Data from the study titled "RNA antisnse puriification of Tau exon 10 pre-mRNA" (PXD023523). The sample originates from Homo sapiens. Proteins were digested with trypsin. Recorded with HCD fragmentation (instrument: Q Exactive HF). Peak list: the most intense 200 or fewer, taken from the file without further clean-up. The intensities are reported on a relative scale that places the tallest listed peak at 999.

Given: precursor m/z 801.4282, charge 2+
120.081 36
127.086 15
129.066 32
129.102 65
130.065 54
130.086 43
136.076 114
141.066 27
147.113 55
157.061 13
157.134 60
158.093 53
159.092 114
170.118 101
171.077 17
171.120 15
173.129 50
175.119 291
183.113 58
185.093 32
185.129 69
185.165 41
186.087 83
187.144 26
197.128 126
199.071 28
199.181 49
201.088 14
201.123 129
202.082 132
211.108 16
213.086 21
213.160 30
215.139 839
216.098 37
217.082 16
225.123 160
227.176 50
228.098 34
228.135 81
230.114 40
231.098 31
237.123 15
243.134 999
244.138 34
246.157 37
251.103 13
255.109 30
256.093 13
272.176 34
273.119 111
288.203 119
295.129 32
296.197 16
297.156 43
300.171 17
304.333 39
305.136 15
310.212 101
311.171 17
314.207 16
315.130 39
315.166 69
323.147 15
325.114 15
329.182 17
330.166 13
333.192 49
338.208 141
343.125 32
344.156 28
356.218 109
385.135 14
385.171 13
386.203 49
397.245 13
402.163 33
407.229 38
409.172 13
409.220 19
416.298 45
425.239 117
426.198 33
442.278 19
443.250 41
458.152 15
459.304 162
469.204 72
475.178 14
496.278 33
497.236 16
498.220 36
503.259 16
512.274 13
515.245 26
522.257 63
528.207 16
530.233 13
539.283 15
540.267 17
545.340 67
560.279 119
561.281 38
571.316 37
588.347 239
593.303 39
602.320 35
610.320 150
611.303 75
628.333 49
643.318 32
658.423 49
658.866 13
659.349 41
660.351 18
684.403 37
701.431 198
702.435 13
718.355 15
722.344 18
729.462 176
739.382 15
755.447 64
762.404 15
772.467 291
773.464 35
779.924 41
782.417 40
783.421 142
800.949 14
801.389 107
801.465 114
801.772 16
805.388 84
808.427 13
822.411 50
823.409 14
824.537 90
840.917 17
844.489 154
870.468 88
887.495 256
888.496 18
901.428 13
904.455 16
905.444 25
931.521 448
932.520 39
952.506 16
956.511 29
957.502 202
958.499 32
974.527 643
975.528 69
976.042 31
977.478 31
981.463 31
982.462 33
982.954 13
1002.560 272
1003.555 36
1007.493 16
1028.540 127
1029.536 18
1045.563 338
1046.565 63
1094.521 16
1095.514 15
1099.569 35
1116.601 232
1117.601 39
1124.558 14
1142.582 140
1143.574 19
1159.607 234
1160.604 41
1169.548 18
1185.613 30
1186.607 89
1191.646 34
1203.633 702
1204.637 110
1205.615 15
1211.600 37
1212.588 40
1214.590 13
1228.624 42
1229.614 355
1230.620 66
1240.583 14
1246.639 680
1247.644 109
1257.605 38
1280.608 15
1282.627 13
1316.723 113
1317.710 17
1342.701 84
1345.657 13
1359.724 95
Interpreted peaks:
ion	m/z
y1	175.119
y2	288.203
y3	459.304
y4	588.347
y5	701.431
y6	772.467
y7	887.495
y8	974.527
y9	1045.563
y10	1159.607
y11	1246.639
y12	1359.724
b2	243.134
b3	356.218
b4	443.250
b6	628.333
b9	901.428
y1-17	158.093
y3-17	442.278
y4-17	571.316
y5-17	684.403
y6-17	755.447
y7-17	870.468
y8-18	956.511
y8-17	957.502
y9-17	1028.540
y10-17	1142.582
y11-18	1228.624
y11-17	1229.614
y12-17	1342.701
b2-18	225.123
b3-18	338.208
b4-18	425.239
b5-18	539.283
b5-17	540.267
b6-18	610.320
b6-17	611.303
a2	215.139
int AL-28	157.134
int IS-28	173.129
int IS-18	183.113
int AL	185.129
int NA	186.087
int LI-28	199.181
int IS	201.123
int SN	202.082
int LI	227.176
int SNA-18	255.109
int SNA	273.119
int LIS-18	296.197
int ISN-18	297.156
int LIS	314.207
int ISN	315.166
int ISNA	386.203
b2 isotope	244.138
y5 isotope	702.435
y6 isotope	773.464
y7 isotope	888.496
y8-17 isotope	958.499
y8 isotope	975.528
y9-17 isotope	1029.536
y9 isotope	1046.565
y10 isotope	1160.604
y11-17 isotope	1230.620
y11 isotope	1247.644
Top hit: ELISNASDALEK(+43.01)LR 0.90
PTMs: carbamylation on K12 | Calculated monoisotopic mass: 1600.8420 Da | Mass error: -0.1 ppm | Matched intensity: 58% | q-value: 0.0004 | Source protein: Heat shock protein 75 kDa, mitochondrial (TRAP1, Q12931) | Species: Homo sapiens | Residues whose order the peaks leave open: E1-L2